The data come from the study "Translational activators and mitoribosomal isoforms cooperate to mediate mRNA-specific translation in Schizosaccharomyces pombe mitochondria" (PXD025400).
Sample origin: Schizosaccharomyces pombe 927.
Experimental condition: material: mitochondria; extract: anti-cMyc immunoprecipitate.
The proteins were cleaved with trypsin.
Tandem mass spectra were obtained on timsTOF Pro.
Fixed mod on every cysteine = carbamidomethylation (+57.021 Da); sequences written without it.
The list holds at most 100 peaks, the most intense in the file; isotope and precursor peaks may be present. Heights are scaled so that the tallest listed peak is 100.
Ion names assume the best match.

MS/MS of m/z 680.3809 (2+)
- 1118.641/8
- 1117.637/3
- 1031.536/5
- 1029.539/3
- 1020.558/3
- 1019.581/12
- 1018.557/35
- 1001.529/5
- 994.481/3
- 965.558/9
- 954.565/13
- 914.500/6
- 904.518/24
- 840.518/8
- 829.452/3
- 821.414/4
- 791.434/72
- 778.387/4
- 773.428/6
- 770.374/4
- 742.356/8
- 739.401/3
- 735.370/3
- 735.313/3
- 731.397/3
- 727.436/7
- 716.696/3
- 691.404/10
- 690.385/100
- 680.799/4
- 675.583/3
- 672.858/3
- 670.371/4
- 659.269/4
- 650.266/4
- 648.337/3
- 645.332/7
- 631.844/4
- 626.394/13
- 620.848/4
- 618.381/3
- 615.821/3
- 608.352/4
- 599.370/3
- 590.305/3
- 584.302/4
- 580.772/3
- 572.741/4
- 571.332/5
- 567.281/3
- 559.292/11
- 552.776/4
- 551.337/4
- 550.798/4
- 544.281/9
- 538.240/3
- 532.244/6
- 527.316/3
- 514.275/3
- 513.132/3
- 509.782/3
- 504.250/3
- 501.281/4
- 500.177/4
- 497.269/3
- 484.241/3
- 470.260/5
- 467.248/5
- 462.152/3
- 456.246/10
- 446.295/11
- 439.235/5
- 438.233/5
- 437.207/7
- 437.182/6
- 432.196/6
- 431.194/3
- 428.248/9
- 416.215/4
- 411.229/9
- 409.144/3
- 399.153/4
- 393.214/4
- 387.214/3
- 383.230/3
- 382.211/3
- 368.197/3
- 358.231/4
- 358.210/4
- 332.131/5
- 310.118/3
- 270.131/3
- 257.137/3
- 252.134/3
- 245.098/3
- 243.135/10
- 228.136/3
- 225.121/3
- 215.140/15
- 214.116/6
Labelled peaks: 446.295: y4, 690.385: y6 +PM[Oxidation], 791.434: y7 +T, 904.518: y8 +L, 1018.557: y9 +N, 509.782: y9 2+, 1117.637: y10 +V, 243.135: b2 +EI, 456.246: b4 +VN, 670.371: b6 +LT, 727.436: y7-CH4SO, 773.428: y7-H2O, 387.214: y7-H2O 2+, 840.518: y8-CH4SO, 954.565: y9-CH4SO, 1001.529: y9-NH3, 550.798: y10-NH3 2+, 225.121: b2-H2O, 438.233: b4-H2O, 215.140: a2, 428.248: a4, 228.136: internal NL, 431.194: internal PM[Oxidation]SV, 544.281: internal PM[Oxidation]SVI
Leading candidate: EIVNLTPM[Oxidation]SVIK
Confidence: 0.99
Modified residues: oxidation on M8
Error: -0.5 ppm
Backbone bonds with an ion: 6 of 11
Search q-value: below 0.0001
Source protein: Mitochondrial intermembrane space import and assembly protein 40 (mia40, P87059)
Residues: 300-311
Neutral mass: 1358.747 Da
Residues the ladder does not order: E1-I2, P7-M8, S9-K12